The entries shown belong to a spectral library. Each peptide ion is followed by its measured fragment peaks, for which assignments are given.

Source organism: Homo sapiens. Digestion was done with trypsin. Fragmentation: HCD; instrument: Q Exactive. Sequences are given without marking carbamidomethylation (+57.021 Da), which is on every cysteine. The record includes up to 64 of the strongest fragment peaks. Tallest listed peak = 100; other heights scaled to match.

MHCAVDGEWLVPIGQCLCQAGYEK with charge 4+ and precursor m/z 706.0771
120.082	45	?
129.103	26	y_1-H2O
130.066	30	?
130.087	15	y_1-NH3
133.044	17	imm C(cam)
136.076	38	imm Y
147.113	32	y_1
157.134	16	?
159.078	9	internal GE-CO
159.092	100	imm W
169.134	12	internal VP-CO
173.129	15	?
175.120	18	?
183.150	59	internal PI-CO
185.129	11	?
185.166	16	internal LV-CO
187.072	17	internal GE
187.087	12	?
187.145	9	?
197.129	16	internal VP
199.181	9	?
201.124	19	?
205.098	14	?
211.145	27	internal PI
213.161	9	internal LV
215.140	9	?
258.110	9	?
258.146	15	y_2-H2O
262.152	15	?
268.167	18	internal PIG
269.108	14	b_2
272.176	10	internal WL-CO
276.157	13	y_2
300.172	10	internal WL
396.225	19	internal PIGQ
429.139	9	b_3
488.285	10	?
496.242	27	y_4
500.177	9	b_4
529.715	12	?
543.713	20	b_9^2+
556.257	16	internal PIGQC
567.279	25	y_5
599.245	15	b_5
669.342	9	internal PIGQCL
678.313	12	y_6-NH3
695.338	17	y_6
714.273	11	b_6
762.356	84	y_13^2+
811.889	14	y_14^2+
812.393	18	y_14^2+ M+1
831.462	10	?
832.963	14	?
855.368	44	y_7
900.337	66	b_8
931.027	15	?
943.525	23	?
968.458	16	y_8
1014.562	11	?
1086.416	47	b_9
1128.483	19	y_9
1199.501	26	b_10
1298.570	14	b_11
1313.567	33	y_11
Certainty: 90%

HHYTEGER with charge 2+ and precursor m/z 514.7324
129.103	36	?
129.753	4	?
143.082	4	?
147.114	9	?
153.103	5	?
155.255	4	?
156.077	6	?
159.077	4	internal EG-CO
173.129	35	?
175.120	25	y_1
185.166	5	?
187.072	6	internal EG
202.110	7	?
230.106	5	?
247.108	5	?
247.131	6	a_2
258.099	35	?
275.126	56	b_2
301.130	6	internal HY
361.185	20	y_3
378.790	20	?
378.815	13	?
420.178	8	b_3-H2O
446.203	81	y_7^2+
468.281	6	?
474.597	6	?
476.041	6	?
497.214	6	?
505.727	10	precursor-H2O^2+
591.274	31	y_5
701.416	8	?
754.339	100	y_6
891.397	29	y_7
Certainty: 99%